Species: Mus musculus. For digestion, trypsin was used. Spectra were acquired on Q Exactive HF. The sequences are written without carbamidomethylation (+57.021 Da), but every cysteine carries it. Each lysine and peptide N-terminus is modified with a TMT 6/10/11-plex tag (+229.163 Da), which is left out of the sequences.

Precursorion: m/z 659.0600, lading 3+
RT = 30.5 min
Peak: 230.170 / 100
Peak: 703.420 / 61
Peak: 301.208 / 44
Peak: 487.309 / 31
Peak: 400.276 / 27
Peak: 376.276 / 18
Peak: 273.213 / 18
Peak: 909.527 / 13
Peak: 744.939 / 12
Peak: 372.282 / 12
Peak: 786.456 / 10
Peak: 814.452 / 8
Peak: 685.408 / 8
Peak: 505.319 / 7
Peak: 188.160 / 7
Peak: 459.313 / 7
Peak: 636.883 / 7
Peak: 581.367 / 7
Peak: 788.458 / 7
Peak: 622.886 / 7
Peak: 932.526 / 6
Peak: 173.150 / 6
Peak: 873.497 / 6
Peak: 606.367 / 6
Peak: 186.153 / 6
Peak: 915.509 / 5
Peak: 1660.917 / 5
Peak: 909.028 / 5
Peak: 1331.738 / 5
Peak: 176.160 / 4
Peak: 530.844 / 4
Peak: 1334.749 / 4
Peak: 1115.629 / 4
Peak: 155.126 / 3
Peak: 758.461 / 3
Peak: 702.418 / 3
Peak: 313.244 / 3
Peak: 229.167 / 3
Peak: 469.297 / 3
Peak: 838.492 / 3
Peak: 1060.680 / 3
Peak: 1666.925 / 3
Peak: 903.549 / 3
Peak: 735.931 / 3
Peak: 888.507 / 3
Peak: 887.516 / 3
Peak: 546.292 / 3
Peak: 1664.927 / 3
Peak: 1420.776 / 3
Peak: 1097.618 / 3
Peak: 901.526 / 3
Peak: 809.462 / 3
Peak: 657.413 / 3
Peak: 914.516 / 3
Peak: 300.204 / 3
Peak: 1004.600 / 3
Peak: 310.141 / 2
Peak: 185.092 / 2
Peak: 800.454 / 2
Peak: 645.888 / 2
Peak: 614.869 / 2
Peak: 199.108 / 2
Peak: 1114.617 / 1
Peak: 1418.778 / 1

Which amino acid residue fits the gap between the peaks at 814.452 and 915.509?
The peaks are 101.057 apart, matching threonine (T) with residue mass 101.048.

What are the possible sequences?
AVSPTETKPTEK
Probability correct: 90%
Other possibilities: n/a

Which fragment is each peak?
376.276	y1 +K
505.319	y2 +E
606.367	y3 +T
703.420	y4 +P
1060.680	y5 +K
530.844	y5²⁺
581.367	y6²⁺ +T
645.888	y7²⁺ +E
744.939	y9²⁺ +PT
788.458	y10²⁺ +S
301.208	b1 +A
400.276	b2 +V
487.309	b3 +S
685.408	b5 +PT
814.452	b6 +E
915.509	b7 +T
636.883	b8²⁺ +K
735.931	b10²⁺ +PT
800.454	b11²⁺ +E
469.297	b3-H2O
273.213	a1
372.282	a2
459.313	a3
657.413	a5
786.456	a6
185.092	int. SP
199.108	int. PT
230.170	intact tag